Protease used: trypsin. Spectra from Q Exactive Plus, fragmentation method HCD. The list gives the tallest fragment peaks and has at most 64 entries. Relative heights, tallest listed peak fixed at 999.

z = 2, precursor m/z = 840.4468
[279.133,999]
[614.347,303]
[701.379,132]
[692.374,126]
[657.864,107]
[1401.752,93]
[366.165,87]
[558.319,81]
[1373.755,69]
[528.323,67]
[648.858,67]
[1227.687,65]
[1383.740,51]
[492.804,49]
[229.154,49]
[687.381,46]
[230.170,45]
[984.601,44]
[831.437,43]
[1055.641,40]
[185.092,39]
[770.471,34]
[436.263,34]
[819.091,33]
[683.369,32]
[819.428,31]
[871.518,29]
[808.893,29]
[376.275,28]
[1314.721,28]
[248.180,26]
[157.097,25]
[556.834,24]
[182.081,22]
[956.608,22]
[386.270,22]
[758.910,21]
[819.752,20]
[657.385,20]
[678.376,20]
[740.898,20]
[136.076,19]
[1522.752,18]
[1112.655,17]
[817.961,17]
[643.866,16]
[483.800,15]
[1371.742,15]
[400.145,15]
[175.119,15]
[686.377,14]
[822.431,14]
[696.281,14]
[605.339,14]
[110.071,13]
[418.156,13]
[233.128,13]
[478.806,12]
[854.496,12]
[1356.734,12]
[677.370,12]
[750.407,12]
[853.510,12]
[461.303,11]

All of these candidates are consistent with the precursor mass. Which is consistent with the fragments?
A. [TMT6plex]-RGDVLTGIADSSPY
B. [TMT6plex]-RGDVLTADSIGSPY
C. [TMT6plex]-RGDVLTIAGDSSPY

C = [TMT6plex]-RGDVLTIAGDSSPY.

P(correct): 0.99
What each peak is:
- imm Y, 136.076
- int. SP-CO, 157.097
- y_1, 182.081
- int. SP, 185.092
- whole tag, 230.170
- y_2, 279.133
- y_3, 366.165
- b_1, 386.270
- b_7-H2O++, 483.800
- b_7++, 492.804
- b_8++, 528.323
- b_9++, 556.834
- b_3, 558.319
- b_10-H2O++, 605.339
- b_10++, 614.347
- b_11-H2O++, 648.858
- b_4, 657.385
- b_11++, 657.864
- b_12-H2O++, 692.374
- y_7, 696.281
- b_12++, 701.379
- b_13-H2O++, 740.898
- b_5, 770.471
- precursor-H2O++, 831.437
- b_6-H2O, 853.510
- b_6-NH3, 854.496
- b_6, 871.518
- a_7, 956.608
- b_7, 984.601
- b_8, 1055.641
- b_9, 1112.655
- b_10, 1227.687
- b_11, 1314.721
- a_12, 1373.755
- b_12-H2O, 1383.740
- b_12, 1401.752